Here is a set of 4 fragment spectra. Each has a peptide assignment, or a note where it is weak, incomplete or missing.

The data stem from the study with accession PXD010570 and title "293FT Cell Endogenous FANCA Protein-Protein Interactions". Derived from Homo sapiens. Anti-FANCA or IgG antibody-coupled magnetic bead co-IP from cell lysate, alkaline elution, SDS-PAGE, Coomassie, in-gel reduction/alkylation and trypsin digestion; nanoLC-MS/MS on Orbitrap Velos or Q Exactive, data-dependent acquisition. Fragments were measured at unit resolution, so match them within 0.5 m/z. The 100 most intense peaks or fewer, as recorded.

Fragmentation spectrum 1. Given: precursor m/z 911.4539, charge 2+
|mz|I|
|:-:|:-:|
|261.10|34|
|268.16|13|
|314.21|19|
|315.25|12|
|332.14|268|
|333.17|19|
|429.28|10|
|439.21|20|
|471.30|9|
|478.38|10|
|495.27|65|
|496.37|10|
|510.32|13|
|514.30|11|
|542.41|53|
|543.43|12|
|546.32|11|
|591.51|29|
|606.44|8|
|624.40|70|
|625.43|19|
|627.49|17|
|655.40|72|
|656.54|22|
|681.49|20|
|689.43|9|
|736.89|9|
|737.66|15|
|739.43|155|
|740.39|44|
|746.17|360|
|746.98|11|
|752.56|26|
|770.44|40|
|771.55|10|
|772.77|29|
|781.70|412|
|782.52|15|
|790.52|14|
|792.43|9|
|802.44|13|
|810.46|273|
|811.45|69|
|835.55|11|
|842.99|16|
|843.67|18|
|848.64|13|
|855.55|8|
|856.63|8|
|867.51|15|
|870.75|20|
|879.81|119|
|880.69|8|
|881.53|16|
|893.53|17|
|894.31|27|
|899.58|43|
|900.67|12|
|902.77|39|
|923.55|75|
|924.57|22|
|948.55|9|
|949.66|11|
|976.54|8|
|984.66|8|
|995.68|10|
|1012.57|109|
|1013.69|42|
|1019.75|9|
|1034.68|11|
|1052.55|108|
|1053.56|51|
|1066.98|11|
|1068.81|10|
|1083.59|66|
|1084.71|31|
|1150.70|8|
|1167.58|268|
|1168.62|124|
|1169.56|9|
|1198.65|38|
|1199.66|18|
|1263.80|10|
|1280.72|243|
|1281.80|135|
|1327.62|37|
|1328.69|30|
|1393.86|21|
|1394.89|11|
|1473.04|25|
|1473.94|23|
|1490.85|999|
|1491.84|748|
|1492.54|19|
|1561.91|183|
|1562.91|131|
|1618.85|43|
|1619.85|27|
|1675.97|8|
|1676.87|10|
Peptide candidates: not identified

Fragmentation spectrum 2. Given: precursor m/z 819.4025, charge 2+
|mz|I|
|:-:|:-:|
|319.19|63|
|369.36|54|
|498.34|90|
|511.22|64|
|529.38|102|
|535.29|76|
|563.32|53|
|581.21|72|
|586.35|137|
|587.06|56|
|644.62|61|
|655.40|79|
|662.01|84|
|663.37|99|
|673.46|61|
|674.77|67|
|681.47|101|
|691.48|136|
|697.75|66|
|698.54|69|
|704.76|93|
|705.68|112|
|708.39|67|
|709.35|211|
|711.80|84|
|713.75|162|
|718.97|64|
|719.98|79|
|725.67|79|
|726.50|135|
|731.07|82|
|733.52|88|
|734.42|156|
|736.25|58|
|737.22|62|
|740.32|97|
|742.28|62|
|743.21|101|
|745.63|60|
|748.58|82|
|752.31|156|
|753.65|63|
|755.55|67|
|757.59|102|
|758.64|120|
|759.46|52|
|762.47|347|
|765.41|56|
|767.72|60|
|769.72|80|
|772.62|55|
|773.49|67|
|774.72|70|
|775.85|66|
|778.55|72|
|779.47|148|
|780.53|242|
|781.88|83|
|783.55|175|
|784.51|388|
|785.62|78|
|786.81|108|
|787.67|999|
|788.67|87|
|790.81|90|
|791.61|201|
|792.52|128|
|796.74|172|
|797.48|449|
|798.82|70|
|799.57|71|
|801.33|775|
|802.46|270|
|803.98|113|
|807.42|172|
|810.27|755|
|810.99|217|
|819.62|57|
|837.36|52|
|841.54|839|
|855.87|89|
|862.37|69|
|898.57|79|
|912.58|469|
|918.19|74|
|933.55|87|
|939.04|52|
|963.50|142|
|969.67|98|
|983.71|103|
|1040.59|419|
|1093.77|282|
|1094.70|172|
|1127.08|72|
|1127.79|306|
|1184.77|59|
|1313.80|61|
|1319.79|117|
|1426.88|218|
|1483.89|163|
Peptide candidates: none found

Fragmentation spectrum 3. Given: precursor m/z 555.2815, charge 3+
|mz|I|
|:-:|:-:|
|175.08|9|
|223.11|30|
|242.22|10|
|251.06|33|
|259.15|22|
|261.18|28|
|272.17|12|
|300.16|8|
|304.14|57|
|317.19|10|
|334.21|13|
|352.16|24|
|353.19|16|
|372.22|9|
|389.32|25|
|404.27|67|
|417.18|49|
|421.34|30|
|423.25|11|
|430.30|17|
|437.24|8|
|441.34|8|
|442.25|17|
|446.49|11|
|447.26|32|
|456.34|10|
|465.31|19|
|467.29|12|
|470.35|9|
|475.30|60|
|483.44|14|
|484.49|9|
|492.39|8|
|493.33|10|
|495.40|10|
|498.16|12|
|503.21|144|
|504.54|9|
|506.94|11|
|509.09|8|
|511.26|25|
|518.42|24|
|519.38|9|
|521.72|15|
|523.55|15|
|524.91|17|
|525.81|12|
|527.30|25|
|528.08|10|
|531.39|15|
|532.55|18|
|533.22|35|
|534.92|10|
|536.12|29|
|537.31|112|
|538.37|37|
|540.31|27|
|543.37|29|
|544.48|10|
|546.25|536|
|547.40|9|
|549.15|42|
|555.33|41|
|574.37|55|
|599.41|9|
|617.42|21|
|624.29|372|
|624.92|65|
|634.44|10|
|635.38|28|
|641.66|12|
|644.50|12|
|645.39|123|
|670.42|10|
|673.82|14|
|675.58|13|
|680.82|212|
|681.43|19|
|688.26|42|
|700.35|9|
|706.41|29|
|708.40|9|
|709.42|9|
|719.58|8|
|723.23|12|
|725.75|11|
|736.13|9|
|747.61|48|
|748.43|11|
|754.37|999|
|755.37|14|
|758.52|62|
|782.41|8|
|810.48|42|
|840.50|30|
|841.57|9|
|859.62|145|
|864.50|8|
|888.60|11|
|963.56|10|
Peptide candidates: no reliable match

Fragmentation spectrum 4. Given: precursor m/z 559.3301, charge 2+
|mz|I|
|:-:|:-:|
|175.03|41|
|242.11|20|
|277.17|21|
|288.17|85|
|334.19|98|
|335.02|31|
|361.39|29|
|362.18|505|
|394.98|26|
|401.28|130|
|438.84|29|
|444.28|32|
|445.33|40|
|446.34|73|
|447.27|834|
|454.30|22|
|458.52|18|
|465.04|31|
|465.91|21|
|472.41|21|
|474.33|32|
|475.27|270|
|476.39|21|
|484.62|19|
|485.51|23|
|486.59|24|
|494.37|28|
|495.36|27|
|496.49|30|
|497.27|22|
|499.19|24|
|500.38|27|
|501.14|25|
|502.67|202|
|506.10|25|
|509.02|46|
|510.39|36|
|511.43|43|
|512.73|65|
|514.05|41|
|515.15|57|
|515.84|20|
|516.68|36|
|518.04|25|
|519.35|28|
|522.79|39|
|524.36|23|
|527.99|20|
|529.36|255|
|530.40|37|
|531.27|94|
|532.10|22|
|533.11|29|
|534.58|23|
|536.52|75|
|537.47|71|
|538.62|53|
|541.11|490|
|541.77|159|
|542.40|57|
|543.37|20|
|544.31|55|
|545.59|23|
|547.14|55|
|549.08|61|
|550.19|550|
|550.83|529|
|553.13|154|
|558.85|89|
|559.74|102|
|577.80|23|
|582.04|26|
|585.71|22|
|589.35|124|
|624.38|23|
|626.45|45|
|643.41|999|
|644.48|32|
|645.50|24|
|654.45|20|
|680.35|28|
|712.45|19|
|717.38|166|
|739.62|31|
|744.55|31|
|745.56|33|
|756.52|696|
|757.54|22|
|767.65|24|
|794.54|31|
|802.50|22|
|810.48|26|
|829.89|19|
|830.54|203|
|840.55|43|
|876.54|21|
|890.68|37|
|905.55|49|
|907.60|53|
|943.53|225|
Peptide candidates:
1) (-nh3)-QLHLNQLIR (prob. 0.99)
Peaks accounted for: 288.17 y2; 334.19 a3; 362.18 b3; 401.28 y3; 447.27 y7²⁺; 475.27 b4; 476.39 b4 13C; 529.36 y4; 530.40 y4 13C; 550.19 precursor-H2O²⁺; 589.35 b5; 643.41 y5; 644.48 y5 13C; 717.38 b6; 756.52 y6; 757.54 y6 13C; 830.54 b7; 876.54 y7-NH3; 943.53 b8